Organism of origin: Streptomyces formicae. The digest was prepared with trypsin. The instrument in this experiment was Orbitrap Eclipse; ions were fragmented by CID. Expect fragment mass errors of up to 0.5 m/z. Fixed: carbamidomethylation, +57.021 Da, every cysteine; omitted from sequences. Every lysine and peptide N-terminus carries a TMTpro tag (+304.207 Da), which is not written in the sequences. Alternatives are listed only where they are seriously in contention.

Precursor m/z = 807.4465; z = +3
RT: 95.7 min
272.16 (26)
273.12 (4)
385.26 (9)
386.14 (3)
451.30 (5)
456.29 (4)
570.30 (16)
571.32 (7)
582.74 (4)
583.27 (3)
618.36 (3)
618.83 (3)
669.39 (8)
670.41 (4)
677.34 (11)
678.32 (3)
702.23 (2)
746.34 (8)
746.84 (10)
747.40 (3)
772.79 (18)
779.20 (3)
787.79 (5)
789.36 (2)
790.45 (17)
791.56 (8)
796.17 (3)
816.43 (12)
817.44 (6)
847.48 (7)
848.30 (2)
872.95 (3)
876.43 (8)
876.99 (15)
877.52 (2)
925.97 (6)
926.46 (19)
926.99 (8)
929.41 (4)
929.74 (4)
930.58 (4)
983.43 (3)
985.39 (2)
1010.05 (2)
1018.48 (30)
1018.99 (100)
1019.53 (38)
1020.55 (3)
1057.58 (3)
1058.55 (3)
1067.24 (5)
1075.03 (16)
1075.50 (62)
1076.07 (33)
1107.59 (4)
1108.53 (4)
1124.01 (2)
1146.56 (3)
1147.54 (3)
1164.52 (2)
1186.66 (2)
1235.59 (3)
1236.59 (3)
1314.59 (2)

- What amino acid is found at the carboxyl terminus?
  Arginine, written R.

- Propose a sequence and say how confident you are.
  SDAVLGPYGAQQLFVNALPR
Confidence: 0.99
Also possible: n/a

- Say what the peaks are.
  * 272.16 = y2+
* 385.26 = y3+
* 386.14 = y3+ isotope
* 456.29 = y4+
* 570.30 = y5+
* 571.32 = y5+ isotope
* 618.36 = b10++
* 669.39 = y6+
* 670.41 = y6+ isotope
* 677.34 = b4+
* 678.32 = b4+ isotope
* 746.84 = b12++
* 790.45 = b5+
* 791.56 = b5+ isotope
* 816.43 = y7+
* 817.44 = y7+ isotope
* 847.48 = b6+
* 848.30 = b6+ isotope
* 876.43 = b14++
* 925.97 = b15++
* 1018.99 = b17++
* 1057.58 = y9+
* 1075.50 = b18++
* 1107.59 = b8+
* 1146.56 = b9-H2O+
* 1164.52 = b9+
* 1235.59 = b10+

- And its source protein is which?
  Uncharacterized protein (KY5_6407c, A0A291QJ05), residues 457 to 476.

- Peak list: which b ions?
  b4, b5, b6, b8, b9, b10, b12, b14, b15, b17 and b18.

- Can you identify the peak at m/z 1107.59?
  m/z 1107.59: b8+, the first 8 residues (SDAVLGPY), charge 1+.